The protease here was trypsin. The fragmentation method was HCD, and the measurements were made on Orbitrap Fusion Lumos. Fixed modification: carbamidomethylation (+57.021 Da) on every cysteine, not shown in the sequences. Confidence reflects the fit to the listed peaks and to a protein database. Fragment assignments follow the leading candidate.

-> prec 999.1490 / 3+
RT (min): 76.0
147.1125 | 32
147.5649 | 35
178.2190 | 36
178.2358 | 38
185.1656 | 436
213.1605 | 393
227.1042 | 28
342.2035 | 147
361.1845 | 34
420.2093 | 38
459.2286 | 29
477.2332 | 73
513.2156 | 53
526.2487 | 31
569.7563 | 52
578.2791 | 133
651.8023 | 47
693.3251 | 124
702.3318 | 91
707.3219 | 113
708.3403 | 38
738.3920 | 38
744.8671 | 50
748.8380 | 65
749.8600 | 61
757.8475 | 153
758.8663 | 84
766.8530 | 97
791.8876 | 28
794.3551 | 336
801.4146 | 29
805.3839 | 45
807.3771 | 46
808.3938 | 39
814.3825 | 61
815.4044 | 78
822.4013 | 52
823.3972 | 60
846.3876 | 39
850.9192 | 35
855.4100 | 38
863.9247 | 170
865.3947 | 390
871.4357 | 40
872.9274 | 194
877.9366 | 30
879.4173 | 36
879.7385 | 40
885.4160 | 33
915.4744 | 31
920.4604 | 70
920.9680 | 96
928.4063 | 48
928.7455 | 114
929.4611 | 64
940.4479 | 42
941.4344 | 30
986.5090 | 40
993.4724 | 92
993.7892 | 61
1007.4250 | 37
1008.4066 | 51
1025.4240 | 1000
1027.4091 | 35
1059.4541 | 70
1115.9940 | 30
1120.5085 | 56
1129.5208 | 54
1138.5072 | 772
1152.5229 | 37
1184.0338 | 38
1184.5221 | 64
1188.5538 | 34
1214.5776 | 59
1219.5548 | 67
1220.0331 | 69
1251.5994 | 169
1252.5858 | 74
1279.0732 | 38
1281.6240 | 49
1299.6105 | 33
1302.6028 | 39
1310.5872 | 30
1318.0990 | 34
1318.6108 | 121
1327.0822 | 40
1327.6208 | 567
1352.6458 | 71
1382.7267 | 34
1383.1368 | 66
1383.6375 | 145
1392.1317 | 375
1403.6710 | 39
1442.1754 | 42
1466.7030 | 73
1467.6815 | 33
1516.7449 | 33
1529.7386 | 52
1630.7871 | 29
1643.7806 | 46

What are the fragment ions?
147.1125: y_1 +K, 420.2093: y_4 +GSE, 477.2332: y_5 +G, 578.2791: y_6 +T, 707.3219: y_7 +E, 794.3551: y_8 +S, 865.3947: y_9 +A, 1025.4240: y_10 +C, 513.2156: y_10²⁺, 1138.5072: y_11 +L, 569.7563: y_11²⁺, 1251.5994: y_12 +L, 1352.6458: y_13 +T, 1466.7030: y_14 +N, 807.3771: y_15²⁺ +F, 1129.5208: y_20²⁺, 1214.5776: y_22²⁺ +GI, 1279.0732: y_23²⁺ +E, 1327.6208: y_24²⁺ +P, 885.4160: y_24³⁺, 1392.1317: y_25²⁺ +E, 213.1605: b_2 +LV, 342.2035: b_3 +E, 738.3920: b_7, 1281.6240: b_11, 1529.7386: b_13 +TF, 1643.7806: b_14 +N, 822.4013: b_14²⁺, 872.9274: b_15²⁺ +T, 929.4611: b_16²⁺ +L, 459.2286: y_5-H2O, 1007.4250: y_10-H2O, 1008.4066: y_10-NH3, 1120.5085: y_11-H2O, 1318.6108: y_24-H2O²⁺, 1383.1368: y_25-H2O²⁺, 1383.6375: y_25-NH3²⁺, 863.9247: b_15-H2O²⁺, 920.4604: b_16-H2O²⁺, 920.9680: b_16-NH3²⁺, 185.1656: a_2, 993.4724: p-NH3³⁺, 227.1042: internal-EP, 526.2487: internal-PEGIE

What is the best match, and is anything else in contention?
LVEPEGIEREETFNTLLCASETGGSEK - 99%